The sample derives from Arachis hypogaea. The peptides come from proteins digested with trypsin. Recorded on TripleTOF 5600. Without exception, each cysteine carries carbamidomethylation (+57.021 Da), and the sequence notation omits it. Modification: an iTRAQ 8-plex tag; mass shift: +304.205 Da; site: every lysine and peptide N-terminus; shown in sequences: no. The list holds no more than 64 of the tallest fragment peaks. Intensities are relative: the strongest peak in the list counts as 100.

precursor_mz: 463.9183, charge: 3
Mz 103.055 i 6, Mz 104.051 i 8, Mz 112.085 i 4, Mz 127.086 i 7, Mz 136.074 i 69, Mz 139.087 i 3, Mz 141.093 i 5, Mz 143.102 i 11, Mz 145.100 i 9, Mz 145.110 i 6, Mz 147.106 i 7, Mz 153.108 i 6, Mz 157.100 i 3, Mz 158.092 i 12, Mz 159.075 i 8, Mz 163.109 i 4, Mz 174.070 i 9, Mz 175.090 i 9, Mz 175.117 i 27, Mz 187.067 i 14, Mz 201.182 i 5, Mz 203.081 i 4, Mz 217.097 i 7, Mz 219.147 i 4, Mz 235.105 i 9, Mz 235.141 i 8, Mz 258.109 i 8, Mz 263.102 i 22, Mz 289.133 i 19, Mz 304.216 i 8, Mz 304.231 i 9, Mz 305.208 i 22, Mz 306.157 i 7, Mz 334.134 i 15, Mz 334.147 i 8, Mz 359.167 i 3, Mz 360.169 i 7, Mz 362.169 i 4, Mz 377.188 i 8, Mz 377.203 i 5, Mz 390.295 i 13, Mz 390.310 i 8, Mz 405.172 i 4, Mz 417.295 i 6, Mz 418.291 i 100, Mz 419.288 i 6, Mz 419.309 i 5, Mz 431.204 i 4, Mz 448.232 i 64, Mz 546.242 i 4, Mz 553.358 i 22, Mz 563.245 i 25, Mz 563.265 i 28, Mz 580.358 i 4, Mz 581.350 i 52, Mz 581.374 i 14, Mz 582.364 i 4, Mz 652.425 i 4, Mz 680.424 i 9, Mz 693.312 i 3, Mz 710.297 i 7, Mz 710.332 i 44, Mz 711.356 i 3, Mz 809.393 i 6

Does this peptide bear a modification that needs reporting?
No, there is none to report.

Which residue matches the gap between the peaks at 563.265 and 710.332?
The gap equals 147.067 and corresponds to phenylalanine (F), which has a residue mass of 147.068.

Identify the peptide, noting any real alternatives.
LYVFDAAMR (confidence 0.99)

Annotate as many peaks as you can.
104.051 (Imm-M), 112.085 (Imm-R-NH3), 136.074 (Imm-Y), 158.092 (y1-NH3), 159.075 (DA-CO internal), 175.090 (AM-CO internal), 175.117 (y1), 187.067 (DA internal), 203.081 (AM internal), 235.105 (FD-CO internal), 258.109 (DAA internal), 263.102 (FD internal), 289.133 (y2-NH3), 305.208 (cleaved tag), 306.157 (y2), 334.134 (FDA internal), 360.169 (y3-NH3), 362.169 (VFD internal), 377.203 (y3), 390.295 (a1), 405.172 (FDAA internal), 418.291 (b1), 419.288 (b1 M+1), 431.204 (y4-NH3), 448.232 (y4), 546.242 (y5-NH3), 553.358 (a2), 563.265 (y5), 581.350 (b2), 652.425 (a3), 680.424 (b3), 693.312 (y6-NH3), 710.332 (y6), 809.393 (y7)